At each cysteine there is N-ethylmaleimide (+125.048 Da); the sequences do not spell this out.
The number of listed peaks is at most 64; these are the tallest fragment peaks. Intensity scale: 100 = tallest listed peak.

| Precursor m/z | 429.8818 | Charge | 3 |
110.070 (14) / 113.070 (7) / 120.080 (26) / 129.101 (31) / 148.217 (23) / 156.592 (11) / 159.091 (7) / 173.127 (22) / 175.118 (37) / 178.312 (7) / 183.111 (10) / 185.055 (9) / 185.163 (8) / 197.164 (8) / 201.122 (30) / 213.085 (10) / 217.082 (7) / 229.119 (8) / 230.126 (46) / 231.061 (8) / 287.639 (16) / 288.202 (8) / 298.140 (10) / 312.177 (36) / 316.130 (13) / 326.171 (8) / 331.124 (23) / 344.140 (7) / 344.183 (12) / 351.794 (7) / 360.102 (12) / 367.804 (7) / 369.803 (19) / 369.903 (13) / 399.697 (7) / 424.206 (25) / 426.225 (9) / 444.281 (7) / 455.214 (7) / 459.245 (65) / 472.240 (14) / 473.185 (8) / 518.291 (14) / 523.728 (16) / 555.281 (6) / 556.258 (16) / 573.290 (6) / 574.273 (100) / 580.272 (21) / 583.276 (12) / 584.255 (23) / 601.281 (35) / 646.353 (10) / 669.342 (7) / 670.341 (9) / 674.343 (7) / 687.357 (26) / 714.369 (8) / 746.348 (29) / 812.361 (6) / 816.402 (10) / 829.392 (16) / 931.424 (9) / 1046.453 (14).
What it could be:
* KLDDELDFHR 99%
Formula: C56H86N16O19
Monoisotopic mass: 1286.6255 Da
Precursor mass error: -1.5 ppm
Share of listed intensity explained: 67%
Cleavages seen: 9 of 9
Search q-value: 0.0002
Measured neutral mass: 1286.624 Da
Peak identities: 110.070 [imm(H)], 120.080 [imm(F)], 156.592 [y2++], 175.118 [y1+], 201.122 [int(LD-CO)], 229.119 [int(LD)], 230.126 [y3++], 231.061 [int(DD)], 287.639 [y4++], 312.177 [y2+], 344.183 [y5++], 360.102 [int(DDE)], 399.697 [y6-H2O++], 424.206 [precursor-NH3+++], 455.214 [b4-NH3+], 459.245 [y3+], 472.240 [b4+], 473.185 [int(LDDE)], 523.728 [y8++], 556.258 [y4-H2O+], 573.290 [a5+], 574.273 [y4+], 580.272 [y9++], 583.276 [b5-H2O+], 584.255 [b5-NH3+], 601.281 [b5+], 669.342 [y5-H2O+], 687.357 [y5+], 714.369 [b6+], 812.361 [b7-NH3+], 816.402 [y6+], 829.392 [b7+], 931.424 [y7+], 1046.453 [y8+]

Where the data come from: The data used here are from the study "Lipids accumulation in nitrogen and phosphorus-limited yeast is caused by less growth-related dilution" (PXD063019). Species in the dataset: Yarrowia lipolytica and Rhodotorula toruloides. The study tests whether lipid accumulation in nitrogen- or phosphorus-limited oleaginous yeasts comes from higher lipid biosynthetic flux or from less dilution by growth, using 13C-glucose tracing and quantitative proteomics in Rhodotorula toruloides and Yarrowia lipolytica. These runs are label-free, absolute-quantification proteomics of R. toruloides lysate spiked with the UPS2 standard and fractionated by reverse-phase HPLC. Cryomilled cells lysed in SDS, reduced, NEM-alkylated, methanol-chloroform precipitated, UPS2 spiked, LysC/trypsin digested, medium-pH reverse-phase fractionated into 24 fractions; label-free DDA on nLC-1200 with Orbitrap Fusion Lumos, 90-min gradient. Sample details: strain: IFO0880; material: cells; method: label-free data-dependent acquisition, Orbitrap Fusion Lumos. The proteins were cleaved with trypsin. Spectra were acquired by HCD fragmentation.